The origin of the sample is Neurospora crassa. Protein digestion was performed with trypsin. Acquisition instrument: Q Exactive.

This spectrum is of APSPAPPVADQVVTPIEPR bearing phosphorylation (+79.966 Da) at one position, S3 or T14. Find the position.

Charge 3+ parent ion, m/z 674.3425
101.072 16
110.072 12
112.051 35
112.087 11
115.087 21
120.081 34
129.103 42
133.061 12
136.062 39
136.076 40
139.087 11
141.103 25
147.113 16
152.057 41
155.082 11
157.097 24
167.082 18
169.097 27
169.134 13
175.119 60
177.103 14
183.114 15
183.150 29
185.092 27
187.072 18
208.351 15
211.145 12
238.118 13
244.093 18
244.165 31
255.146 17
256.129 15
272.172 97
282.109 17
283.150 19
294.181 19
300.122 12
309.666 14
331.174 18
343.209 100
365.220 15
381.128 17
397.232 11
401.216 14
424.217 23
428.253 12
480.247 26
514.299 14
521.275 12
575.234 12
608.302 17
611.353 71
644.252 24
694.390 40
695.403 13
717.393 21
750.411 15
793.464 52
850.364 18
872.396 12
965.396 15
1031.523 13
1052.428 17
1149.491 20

Site: T14. Peptide: APSPAPPVADQVVT(+79.97)PIEPR. Fits T14, not S3: b3 at 256.129, b5 at 424.217 and b8 at 717.393.

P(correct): 0.99
Fragment annotation: {"y1": 175.119, "y2": 272.172, "y3": 401.216, "y4": 514.299, "y5": 611.353, "b2": 169.097, "b3": 256.129, "b5": 424.217, "b6": 521.275, "b8": 717.393, "b11": 1031.523, "y2-NH3": 255.146, "y6-H3PO4": 694.390, "y7-H3PO4": 793.464, "y7-H3PO4^2": 397.232, "y14-H3PO4^2": 750.411, "b3-H2O": 238.118, "a2": 141.103, "PPV internal": 294.181, "APPV internal": 365.220, "PPVAD internal": 480.247, "PPVADQ internal": 608.302, "Imm-Q": 101.072, "Imm-R-NH3": 112.087}